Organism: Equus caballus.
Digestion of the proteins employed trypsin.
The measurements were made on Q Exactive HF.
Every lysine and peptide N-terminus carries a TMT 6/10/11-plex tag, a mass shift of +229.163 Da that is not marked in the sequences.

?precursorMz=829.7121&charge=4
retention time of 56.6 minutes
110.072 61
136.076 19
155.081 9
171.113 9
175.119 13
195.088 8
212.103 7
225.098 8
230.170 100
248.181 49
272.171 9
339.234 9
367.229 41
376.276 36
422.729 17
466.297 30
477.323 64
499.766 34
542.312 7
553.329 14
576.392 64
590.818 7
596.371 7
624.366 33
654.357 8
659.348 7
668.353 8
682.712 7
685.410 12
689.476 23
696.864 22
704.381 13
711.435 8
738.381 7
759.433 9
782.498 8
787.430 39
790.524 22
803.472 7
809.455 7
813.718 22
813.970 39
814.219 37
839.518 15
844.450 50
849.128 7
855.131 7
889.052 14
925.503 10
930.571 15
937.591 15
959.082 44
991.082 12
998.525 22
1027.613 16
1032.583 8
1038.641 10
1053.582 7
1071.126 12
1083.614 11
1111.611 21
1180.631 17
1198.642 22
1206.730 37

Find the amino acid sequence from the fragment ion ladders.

The precursor ion at m/z 829.7121 carries charge 4+, so its neutral mass is 3314.819 Da.

The y series is read from the C-terminus and starts from water plus a proton (19.018):
y1 376.276: +357.258 = K(+229.16)
y2 477.323: +101.047 = T
y3 576.392: +99.069 = V
y4 689.476: +113.084 = L/I
y5 790.524: +101.048 = T
y6 937.591: +147.067 = F
y7 1038.641: +101.050 = T
y9 1206.730: +168.089 = a gap that may be A + P (this step gives no order)
Delta mass, final y ion to intact peptide (MH+): 2109.10 = an unassigned stretch

b series, reading in from the N-terminus, initial value a proton (1.007):
b1 367.229: +366.222 = H with the terminal +229.16
b2 466.297: +99.068 = V
b3 553.329: +87.032 = S
b4 624.366: +71.037 = A
b5 787.430: +163.064 = Y
b6 844.450: +57.020 = G
b8 998.525: +154.075 = a gap that may be G + P (this step gives no order)
b9 1111.611: +113.086 = L/I
b10 1198.642: +87.031 = S

From b 1198.642, y 1206.730 and the neutral mass: 911.46 = an unassigned stretch

Sequence with mass gaps: HVSAYG[154.075]LS[911.46][168.089]TFTLVTK. Each L may be isoleucine.

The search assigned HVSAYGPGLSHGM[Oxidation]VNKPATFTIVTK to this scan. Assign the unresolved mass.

Gap 154.075 -> PG (154.074)
Gap 911.46 -> HGM[Oxidation]VNK[TMT6plex] (911.485)
Gap 168.089 -> PA (168.090)
The peptide's calculated mass is 3314.842 Da.

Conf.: secure
Peak assignments: {"376.28": "y1", "477.32": "y2", "576.39": "y3", "689.48": "y4", "790.52": "y5", "937.59": "y6", "1038.64": "y7", "1206.73": "y9", "782.50": "y10(2+)", "839.52": "y11(2+)", "889.05": "y12(2+)", "991.08": "y14(2+)", "367.23": "b1", "466.30": "b2", "553.33": "b3", "624.37": "b4", "787.43": "b5", "844.45": "b6", "422.73": "b6(2+)", "998.53": "b8", "499.77": "b8(2+)", "1111.61": "b9", "1198.64": "b10", "668.35": "b11(2+)", "696.86": "b12(2+)", "959.08": "y14-64(2+)", "1180.63": "b10-18", "590.82": "b10-18(2+)", "659.35": "b11-18(2+)", "339.23": "a1", "596.37": "a4", "759.43": "a5", "1083.61": "a9", "813.72": "parent-64(4+)", "155.08": "internal GP", "171.11": "internal GL", "195.09": "internal HG", "212.10": "internal GPG", "225.10": "internal SH", "110.07": "immonium H", "136.08": "immonium Y", "230.17": "cleaved tag", "813.97": "parent-64(4+) M+1", "814.22": "parent-64(4+) M+2"}